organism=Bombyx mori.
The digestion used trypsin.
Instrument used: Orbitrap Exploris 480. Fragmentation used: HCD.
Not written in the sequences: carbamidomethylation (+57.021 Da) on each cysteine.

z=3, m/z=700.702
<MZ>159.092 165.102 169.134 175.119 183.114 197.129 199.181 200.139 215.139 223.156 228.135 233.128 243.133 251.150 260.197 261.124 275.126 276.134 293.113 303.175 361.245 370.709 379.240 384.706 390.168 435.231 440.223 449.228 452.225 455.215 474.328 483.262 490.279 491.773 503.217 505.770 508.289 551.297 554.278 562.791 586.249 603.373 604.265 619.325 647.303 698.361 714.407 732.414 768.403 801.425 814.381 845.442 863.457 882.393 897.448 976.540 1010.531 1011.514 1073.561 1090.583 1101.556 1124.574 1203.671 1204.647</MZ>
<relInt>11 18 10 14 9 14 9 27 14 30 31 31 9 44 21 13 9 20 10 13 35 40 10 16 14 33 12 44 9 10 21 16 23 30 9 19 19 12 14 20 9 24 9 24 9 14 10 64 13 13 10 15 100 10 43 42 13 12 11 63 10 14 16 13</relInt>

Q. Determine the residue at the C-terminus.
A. K (lysine).

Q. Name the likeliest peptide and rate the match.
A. HLKEPYEINLMEELTLK - 90%

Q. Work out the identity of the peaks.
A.
ion	m/z
y7	863.457
y6	732.414
y9	1090.583
b2	251.150
b7++	449.228
b7	897.448
y8	976.540
y3	361.245
internal-PY-CO	233.128
internal-IN	228.135
a2	223.156
internal-IN-CO	200.139
y5	603.373
b4-H2O	490.279
y2	260.197
y4	474.328
b9++	562.791
b4	508.289
b8++	505.770
b6++	384.706
y10	1203.671
y7-H2O	845.442
b9-NH3++	554.278
b9	1124.574
internal-EPY	390.168
internal-LT	215.139
internal-LT-H2O	197.129
internal-PY	261.124
b8	1010.531
b6	768.403
b5++	303.175
b7-H2O++	440.223
y9-NH3	1073.561
y6-H2O	714.407
internal-YE	293.113
internal-LMEE	503.217
internal-EI	243.133

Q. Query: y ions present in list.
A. y2, y3, y4, y5, y6, y7, y8, y9 and y10.

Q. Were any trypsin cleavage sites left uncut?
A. 1, on the C-terminal side of K3.